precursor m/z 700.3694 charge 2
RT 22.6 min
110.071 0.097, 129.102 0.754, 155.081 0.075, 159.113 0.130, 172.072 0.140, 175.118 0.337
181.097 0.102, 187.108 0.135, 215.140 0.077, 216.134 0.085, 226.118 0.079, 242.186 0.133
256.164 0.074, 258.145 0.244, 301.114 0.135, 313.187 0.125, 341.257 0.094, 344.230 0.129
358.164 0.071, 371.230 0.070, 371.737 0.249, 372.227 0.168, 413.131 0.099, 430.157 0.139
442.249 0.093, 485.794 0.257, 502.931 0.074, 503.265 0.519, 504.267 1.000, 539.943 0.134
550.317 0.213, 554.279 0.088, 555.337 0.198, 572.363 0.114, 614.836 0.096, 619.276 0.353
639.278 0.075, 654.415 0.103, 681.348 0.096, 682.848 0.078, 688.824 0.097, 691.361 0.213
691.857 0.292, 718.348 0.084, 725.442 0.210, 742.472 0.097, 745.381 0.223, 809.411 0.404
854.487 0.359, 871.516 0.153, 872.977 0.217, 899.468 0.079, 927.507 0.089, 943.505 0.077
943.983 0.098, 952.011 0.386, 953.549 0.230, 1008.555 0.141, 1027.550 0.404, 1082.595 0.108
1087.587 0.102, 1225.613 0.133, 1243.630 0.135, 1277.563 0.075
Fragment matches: {"b2": 172.072, "y1": 175.118, "b3": 301.114, "y6^2+": 371.737, "b4-17": 413.131, "b4": 430.157, "y3-17": 442.249, "y8^2+": 485.794, "y9^2+": 550.317, "y4-17": 555.337, "y4": 572.363, "y10^2+": 614.836, "precursor-18^2+": 691.361, "precursor-17^2+": 691.857, "y6-17": 725.442, "y6": 742.472, "y7-17": 854.487, "y7": 871.516, "y8-17": 953.549, "y9-17": 1082.595, "b11": 1225.613}
First choice: GNEEVEAVLQRR [confident]
Modifications: none
Chemical formula: C57H98N20O21
Calculated monoisotopic mass: 1398.7215 Da
Precursor mass error: +1.9 ppm
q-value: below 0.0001
From protein: UDP-N-acetylmuramate (Amuc_0681, B2UPY3)
Protein positions: 76-87
Organism: Akkermansia muciniphila
Neutral mass: 1398.724 Da

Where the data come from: The biological source of the sample is Akkermansia muciniphila ATCC BAA-835. Recorded for this sample: strain: MucT (ATCC BAA-835); material: cells; medium: basal medium; treatment: vehicle control; time: 21 h. Peptides were produced with trypsin as the protease. Fragment spectra were generated by HCD and measured on Orbitrap Exploris 480.